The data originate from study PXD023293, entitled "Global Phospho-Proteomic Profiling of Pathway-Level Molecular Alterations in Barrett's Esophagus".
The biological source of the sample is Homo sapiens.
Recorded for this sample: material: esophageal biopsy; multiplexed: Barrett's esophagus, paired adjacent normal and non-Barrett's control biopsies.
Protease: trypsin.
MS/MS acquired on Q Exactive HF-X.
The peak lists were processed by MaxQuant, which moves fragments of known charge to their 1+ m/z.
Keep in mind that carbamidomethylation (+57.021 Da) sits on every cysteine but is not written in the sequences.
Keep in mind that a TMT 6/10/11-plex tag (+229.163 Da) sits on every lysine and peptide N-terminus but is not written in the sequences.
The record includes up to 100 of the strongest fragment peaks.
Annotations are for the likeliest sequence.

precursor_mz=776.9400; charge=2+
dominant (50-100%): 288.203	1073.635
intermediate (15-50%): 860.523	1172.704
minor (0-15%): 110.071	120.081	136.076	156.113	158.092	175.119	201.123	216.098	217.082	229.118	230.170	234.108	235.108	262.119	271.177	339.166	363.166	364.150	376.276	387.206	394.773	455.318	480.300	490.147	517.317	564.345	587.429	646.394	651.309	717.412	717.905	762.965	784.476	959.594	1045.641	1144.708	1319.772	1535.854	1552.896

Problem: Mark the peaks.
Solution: 234.108 [y2] | 587.429 [b1] | 860.523 [b4] | 959.594 [b5] | 480.300 [b5 2+] | 1073.635 [b6] | 1172.704 [b7] | 1319.772 [b8] | 717.412 [b9 2+] | 216.098 [y2-H2O] | 217.082 [y2-NH3] | 363.166 [y3-H2O] | 364.150 [y3-NH3] | 1045.641 [a6] | 1144.708 [a7] | 262.119 [internal FN] | 120.081 [immonium F] | 230.170 [cleaved tag]

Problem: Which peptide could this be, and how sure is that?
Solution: KGTDVNVFNT (confidence 0.99)

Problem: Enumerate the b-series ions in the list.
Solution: b1, b4, b5, b6, b7, b8 and b9.

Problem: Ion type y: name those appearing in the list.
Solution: y2.

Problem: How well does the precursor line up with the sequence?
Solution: The error is -0.5 ppm relative to the theoretical m/z of 776.9404.